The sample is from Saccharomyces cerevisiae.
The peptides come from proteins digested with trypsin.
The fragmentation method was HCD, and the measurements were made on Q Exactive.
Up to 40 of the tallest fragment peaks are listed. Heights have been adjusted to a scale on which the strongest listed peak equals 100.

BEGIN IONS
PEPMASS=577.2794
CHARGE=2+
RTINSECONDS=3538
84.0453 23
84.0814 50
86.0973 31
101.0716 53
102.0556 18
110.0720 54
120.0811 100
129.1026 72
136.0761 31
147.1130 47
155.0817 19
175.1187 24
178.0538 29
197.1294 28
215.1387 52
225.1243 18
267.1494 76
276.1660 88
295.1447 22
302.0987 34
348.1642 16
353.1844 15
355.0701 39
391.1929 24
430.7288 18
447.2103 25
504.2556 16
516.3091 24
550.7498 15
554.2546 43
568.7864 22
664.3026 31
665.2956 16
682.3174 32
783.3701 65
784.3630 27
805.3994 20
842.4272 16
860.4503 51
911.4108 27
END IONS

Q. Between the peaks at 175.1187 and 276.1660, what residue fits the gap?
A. The gap equals 101.0473 and corresponds to threonine (T), which has a residue mass of 101.0477.

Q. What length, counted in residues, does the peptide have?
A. 9 residues long.

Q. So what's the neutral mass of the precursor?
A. With 1.00728 as the proton mass, (m/z − 1.00728) × 2 = 1152.544 Da.

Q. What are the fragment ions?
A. y1 at 175.1187 | y2 at 276.1660 | y3 at 391.1929 | y4 at 554.2546 | y5 at 682.3174 | y6 at 783.3701 | y7 at 911.4108 | y5-H2O at 664.3026 | y5-NH3 at 665.2956 | y7-H2O 2+ at 447.2103 | b2-H2O at 225.1243 | b3-H2O at 353.1844 | a1 at 102.0556 | a2 at 215.1387 | immonium E-H2O at 84.0453 | immonium L/I at 86.0973 | immonium Q at 101.0716 | immonium Y at 136.0761

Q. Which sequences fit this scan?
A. ELQTQYDTR
How sure: 99%

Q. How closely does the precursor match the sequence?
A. Calculation gives m/z 577.2778, hence an error of +2.7 ppm.

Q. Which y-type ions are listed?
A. y1, y2, y3, y4, y5, y6 and y7.

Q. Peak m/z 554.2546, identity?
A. The signal at m/z 554.2546 corresponds to y4, namely the last 4 residues (YDTR), charge 1+.

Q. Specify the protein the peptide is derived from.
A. Vacuolar protein sorting-associated protein 33 (VPS33, P20795), residues 347 to 355.